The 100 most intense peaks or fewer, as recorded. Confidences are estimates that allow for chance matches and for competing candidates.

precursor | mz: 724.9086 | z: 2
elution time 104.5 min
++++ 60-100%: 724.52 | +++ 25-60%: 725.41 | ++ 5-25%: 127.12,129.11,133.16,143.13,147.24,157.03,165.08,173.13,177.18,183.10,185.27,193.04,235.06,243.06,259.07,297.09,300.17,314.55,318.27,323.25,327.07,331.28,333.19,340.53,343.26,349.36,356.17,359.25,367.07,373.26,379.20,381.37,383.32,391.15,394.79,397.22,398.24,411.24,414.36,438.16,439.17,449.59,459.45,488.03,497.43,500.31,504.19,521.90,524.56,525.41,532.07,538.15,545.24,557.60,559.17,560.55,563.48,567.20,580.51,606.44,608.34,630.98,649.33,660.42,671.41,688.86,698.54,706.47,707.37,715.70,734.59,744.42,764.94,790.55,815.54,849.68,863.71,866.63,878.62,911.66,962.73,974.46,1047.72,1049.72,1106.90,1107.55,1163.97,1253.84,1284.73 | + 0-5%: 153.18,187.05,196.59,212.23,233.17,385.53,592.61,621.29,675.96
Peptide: TAIGGSLDSFLVLR
Reliability: very likely, 90%
Molecular formula: C65H109N17O20; Monoisotopic mass: 1447.8035 Da; Precursor mass error: -0.6 ppm; Explained intensity: 13%; Backbone bonds with an ion: 8 of 13; Protein's organism: Deinococcus radiodurans; Measured neutral mass: 1447.803 Da; Order taken from the database: T1-A2, S9-F10, L11-R14
Annotated peaks: 500.31 y(4), 734.59 y(6), 849.68 y(7), 962.73 y(8), 1049.72 y(9), 525.41 y(9)++, 1106.90 y(10), 1163.97 y(11), 173.13 b(2), 343.26 b(4), 459.45 a(6)

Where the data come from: The protein sample was treated with trypsin for digestion. Fragmentation was done with HCD. The fragment scans are low resolution (about ±0.5 m/z).